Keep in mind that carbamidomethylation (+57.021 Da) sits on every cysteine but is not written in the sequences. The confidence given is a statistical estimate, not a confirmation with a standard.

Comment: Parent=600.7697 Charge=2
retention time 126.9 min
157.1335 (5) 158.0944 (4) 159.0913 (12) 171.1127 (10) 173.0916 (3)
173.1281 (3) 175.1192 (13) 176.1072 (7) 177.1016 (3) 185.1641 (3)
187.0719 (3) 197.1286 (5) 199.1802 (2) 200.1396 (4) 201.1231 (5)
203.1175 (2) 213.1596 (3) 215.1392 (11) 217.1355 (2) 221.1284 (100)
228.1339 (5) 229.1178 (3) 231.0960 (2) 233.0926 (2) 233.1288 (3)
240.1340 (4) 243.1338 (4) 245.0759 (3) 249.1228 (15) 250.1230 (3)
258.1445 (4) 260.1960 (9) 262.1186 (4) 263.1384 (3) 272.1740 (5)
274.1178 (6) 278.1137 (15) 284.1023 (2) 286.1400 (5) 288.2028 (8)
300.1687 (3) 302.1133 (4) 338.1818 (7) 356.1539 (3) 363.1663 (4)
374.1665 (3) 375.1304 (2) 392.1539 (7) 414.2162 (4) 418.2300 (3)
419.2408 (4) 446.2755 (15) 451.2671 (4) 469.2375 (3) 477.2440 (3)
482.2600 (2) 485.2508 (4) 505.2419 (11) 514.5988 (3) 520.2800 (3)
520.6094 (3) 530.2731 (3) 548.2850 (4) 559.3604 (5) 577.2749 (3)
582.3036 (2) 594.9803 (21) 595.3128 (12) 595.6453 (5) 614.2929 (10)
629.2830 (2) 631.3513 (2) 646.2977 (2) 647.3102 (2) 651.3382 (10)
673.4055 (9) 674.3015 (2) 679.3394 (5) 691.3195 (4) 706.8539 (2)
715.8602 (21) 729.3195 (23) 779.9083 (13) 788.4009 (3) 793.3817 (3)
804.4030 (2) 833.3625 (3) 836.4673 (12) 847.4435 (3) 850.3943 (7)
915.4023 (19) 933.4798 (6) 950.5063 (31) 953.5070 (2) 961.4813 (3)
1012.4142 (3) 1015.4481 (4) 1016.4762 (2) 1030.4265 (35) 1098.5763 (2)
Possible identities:
1) GIDWDEFYR (near certain)
Elemental formula: C56H73N13O17 | Calculated mass: 1199.5247 Da | Mass error: +0.1 ppm | Bonds covered: 7 of 8 | Protein match: Glutamate--tRNA ligase (gltX, O67271) | Location: 66-74 | Protein's organism: Aquifex aeolicus | Precursor neutral mass: 1199.525 Da | Residues the ladder does not order: G1-I2
Interpreted peaks: y1 at 175.1192 | y2 at 338.1818 | y3 at 485.2508 | y4 at 614.2929 | y5 at 729.3195 | y6 at 915.4023 | y7 at 1030.4265 | b2 at 171.1127 | b3 at 286.1400 | y1-NH3 at 158.0944 | y7-H2O at 1012.4142 | a3 at 258.1445 | immonium W at 159.0913

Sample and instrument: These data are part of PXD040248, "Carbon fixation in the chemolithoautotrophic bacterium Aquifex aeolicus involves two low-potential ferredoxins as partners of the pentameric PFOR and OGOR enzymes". Sample: Aquifex aeolicus. Sample conditions: strain: VF5; material: cells; medium: SME mineral medium with thiosulfate under H2/CO2; time: late exponential phase; extract: total protein extract (5% SDS), S-Trap digestion. Cleaved with trypsin. Instrument: Q Exactive (fragmentation by HCD).